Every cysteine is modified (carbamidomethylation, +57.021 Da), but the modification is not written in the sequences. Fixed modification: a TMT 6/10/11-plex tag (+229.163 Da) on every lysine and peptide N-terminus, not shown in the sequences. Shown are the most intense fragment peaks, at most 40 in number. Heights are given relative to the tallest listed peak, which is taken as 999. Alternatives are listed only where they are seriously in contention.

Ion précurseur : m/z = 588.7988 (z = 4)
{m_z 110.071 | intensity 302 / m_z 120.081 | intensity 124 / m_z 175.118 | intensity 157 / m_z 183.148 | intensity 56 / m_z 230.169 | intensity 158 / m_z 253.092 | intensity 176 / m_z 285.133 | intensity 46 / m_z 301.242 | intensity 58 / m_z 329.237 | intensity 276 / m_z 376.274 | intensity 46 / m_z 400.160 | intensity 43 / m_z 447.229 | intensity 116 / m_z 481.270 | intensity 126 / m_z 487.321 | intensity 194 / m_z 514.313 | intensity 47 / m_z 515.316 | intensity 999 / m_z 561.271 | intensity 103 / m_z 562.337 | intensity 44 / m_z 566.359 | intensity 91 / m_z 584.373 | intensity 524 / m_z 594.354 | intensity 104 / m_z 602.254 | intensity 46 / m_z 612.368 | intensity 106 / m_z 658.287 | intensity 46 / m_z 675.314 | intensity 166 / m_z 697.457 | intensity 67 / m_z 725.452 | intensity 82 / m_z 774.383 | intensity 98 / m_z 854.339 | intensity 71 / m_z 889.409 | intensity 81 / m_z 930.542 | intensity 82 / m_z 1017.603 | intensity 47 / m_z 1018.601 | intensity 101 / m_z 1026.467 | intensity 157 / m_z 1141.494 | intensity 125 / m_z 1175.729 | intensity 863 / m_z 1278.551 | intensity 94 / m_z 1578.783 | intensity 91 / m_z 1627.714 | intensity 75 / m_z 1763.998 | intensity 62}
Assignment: VWPITTFHDHDVNNGSQR
ID confidence: near certain, 99%
Modifications: only the fixed ones | Backbone bonds with an ion: 13 of 17 | Organism: Nematostella vectensis | Neutral mass: 2351.166 Da
Ion assignments: 110.071 imm H, 120.081 imm F, 175.118 y1, 230.169 tag ion, 253.092 HD internal, 285.133 FH internal, 301.242 a1, 329.237 b1, 400.160 FHD internal, 447.229 y4, 487.321 a2, 515.316 b2, 561.271 y5, 584.373 a3, 594.354 b3-H2O, 612.368 b3, 658.287 y6-NH3, 675.314 y6, 697.457 a4, 725.452 b4, 774.383 y7, 889.409 y8, 1026.467 y9, 1141.494 y10, 1278.551 y11, 1578.783 b11, 1627.714 y14

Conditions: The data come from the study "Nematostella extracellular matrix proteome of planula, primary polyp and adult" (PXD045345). The sample analysed here came from Nematostella vectensis. Conditions of this sample: material: decellularized mesoglea (extracellular matrix). Proteolysis was carried out with trypsin. The measurements were made on Q Exactive.